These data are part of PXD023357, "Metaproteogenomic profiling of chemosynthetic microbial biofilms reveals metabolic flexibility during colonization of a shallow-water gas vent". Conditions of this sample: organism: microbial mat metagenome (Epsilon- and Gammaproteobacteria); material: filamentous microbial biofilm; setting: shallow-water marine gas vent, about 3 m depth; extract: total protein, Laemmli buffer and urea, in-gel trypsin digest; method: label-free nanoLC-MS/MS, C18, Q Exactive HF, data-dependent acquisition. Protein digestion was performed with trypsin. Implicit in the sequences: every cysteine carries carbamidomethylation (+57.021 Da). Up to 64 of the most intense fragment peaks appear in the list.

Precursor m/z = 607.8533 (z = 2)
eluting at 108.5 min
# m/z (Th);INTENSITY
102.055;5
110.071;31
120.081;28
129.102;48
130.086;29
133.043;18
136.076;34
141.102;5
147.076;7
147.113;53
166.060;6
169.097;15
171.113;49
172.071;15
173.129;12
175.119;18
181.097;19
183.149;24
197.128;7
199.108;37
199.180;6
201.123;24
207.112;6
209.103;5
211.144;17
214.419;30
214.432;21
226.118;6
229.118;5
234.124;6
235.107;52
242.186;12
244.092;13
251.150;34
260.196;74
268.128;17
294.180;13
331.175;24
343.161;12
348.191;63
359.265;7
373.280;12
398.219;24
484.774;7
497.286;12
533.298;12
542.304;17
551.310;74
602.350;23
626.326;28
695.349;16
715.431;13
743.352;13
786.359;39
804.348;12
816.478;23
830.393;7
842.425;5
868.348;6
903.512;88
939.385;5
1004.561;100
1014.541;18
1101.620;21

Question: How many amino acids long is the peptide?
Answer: A total of 11 residues.

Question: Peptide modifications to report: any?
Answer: No, none to report.

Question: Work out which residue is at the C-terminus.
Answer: K = lysine.

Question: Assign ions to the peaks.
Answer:
102.06,immonium E
129.10,y1-H2O
130.09,y1-NH3
147.11,y1
183.15,a2
211.14,b2
242.19,y2-H2O
260.20,y2
294.18,b3-H2O
343.16,int. NEV
359.27,y3
542.30,y10-H2O^2
551.31,y10^2
602.35,y5
715.43,y6
816.48,y7
903.51,y8
1004.56,y9
1101.62,y10

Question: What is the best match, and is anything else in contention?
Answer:
  IPTSTLNEVLK, probability 0.99

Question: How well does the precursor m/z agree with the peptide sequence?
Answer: The mass error is +0.2 ppm, as the calculated m/z is 607.8532.

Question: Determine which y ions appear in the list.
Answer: y1, y2, y3, y5, y6, y7, y8, y9 and y10.

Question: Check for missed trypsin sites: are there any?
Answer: No.